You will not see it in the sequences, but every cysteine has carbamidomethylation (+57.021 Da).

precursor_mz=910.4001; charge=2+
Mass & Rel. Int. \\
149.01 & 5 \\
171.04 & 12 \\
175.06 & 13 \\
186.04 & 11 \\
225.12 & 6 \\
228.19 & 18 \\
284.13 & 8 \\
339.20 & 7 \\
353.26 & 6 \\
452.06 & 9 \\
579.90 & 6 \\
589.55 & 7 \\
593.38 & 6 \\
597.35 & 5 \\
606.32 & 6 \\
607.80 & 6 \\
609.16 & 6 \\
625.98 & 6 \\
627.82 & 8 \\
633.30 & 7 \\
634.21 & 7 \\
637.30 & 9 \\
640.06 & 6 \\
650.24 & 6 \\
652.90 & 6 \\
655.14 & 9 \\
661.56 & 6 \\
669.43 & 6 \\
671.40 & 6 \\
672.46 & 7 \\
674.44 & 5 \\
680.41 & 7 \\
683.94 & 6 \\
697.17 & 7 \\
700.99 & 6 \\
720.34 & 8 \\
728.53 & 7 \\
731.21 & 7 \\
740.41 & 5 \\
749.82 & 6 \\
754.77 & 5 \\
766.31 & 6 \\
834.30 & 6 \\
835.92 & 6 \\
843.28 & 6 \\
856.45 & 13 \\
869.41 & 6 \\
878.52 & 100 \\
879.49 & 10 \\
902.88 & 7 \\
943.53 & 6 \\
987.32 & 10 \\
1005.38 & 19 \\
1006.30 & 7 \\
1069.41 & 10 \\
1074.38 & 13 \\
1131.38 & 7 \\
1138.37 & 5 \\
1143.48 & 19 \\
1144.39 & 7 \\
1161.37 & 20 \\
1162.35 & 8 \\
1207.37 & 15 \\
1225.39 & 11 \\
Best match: not identified
Observed mass: 1818.786 Da

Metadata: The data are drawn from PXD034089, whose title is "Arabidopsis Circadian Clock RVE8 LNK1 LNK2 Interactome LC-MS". Organism: Arabidopsis thaliana. Sample details: material: seedlings; medium: half-strength Murashige and Skoog agar with 1% sucrose; setting: 12 h light:12 h dark, 22 °C; treatment: RVE8-HFC bait; genotype: RVE8p::RVE8-HFC in rve8-1 mutant; time: ZT9. Spectrometer: Orbitrap Fusion Lumos. Fragment m/z values are accurate only to about 0.5.